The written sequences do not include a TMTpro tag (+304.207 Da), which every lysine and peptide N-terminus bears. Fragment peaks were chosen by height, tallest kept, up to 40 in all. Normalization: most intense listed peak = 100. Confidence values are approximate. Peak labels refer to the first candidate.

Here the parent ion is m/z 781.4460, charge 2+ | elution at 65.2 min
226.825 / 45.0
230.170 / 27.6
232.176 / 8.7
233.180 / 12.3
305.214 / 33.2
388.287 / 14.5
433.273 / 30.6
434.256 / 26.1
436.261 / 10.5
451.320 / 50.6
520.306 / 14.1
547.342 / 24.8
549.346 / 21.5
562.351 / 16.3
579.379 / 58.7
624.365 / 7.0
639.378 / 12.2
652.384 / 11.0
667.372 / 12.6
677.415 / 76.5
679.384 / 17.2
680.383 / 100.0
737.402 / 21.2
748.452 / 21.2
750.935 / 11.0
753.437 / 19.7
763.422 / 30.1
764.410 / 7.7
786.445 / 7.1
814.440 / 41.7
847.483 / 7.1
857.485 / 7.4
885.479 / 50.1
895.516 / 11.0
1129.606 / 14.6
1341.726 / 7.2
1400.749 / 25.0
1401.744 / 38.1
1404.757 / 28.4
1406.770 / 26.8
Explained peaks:
intact tag	305.214
b1	433.273
y1	451.320
b2	520.306
y2-H2O	562.351
a3	639.378
b3	667.372
y3	677.415
y4	748.452
a4	786.445
b4	814.440
a5	857.485
b5	885.479
y5	895.516
Possible identities:
1. QSFFAPEK (99%)
Elemental formula: C61[13C]14H114N12[15N]4O19; Theoretical neutral mass: 1560.8797 Da; Share of listed intensity explained: 38%; Cleavages seen: 6 of 7; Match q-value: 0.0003; Species: Bdellovibrio bacteriovorus; Measured neutral mass: 1560.877 Da

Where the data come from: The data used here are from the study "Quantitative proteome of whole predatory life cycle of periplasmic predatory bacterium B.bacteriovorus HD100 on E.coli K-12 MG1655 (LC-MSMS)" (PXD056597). This one is from Bdellovibrio bacteriovorus HD100. Proteins were cut into peptides with trypsin. Which instrument? Orbitrap Fusion Lumos.